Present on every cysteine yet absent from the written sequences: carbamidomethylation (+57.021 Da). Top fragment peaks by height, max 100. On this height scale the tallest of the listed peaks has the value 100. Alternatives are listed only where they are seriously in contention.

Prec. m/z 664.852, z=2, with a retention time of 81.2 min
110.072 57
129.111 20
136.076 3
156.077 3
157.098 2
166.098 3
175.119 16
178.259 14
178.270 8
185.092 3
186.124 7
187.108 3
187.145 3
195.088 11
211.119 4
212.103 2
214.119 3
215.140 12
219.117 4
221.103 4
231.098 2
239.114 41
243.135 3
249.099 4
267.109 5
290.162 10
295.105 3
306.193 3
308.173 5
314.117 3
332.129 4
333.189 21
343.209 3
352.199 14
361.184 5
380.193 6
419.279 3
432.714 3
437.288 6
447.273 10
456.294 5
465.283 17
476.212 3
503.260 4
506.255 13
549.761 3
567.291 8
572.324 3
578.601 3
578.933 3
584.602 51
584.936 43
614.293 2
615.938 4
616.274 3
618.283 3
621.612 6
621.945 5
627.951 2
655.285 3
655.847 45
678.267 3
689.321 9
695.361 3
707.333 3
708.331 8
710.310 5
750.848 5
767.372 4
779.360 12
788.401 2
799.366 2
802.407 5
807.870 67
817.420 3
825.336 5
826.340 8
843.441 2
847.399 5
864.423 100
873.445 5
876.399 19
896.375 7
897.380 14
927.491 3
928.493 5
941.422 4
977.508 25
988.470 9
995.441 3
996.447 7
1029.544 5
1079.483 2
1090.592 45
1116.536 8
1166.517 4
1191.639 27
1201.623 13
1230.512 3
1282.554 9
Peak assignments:
175.12,y1
567.29,y5
767.37,y7
864.42,y8
432.71,y8²⁺
977.51,y9
1090.59,y10
1191.64,y11
239.11,b2
352.20,b3
465.28,b4
847.40,y8-NH3
221.10,b2-H2O
447.27,b4-H2O
211.12,a2
437.29,a4
655.85,prec-H2O²⁺
187.15,internal-TL-CO
215.14,internal-TL
110.07,Imm-H
Ranking:
#1 HTLLPAEGSFTR | 99%
Monoisotopic mass: 1327.6884 Da | Matched intensity: 43% | Bonds covered: 7 of 11 | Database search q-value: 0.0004 | Organism: Rhizobium etli | Neutral mass: 1327.689 Da

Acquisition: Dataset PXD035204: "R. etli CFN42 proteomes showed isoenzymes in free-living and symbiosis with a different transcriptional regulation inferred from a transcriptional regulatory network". Sample source (organism): Rhizobium etli CFN 42. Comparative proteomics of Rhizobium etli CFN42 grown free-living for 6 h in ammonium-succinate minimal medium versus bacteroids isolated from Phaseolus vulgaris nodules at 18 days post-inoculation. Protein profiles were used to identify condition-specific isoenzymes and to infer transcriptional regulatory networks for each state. Conditions of this sample: strain: CFN42; material: free-living cells; setting: free-living culture; time: 6 h growth; medium: minimal medium with ammonium chloride and succinate. Protease: trypsin. The spectra come from LTQ, and fragmentation was by HCD.